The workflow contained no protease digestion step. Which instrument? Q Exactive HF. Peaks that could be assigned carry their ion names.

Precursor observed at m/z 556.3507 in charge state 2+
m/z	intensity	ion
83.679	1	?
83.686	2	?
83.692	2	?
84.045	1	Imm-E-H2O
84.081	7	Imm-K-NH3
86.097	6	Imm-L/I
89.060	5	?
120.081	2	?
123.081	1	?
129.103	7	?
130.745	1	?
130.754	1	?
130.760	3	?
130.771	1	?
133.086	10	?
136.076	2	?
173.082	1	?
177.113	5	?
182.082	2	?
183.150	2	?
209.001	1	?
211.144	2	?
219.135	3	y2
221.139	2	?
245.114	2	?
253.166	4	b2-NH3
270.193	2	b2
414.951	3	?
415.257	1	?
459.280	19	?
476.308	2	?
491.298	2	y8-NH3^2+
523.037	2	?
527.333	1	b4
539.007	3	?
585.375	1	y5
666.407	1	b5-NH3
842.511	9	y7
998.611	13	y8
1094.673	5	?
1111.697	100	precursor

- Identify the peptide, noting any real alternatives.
  IRKERPISL
Confidence in the match: 0.99
Other contenders: -

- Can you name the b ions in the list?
  b2 and b4.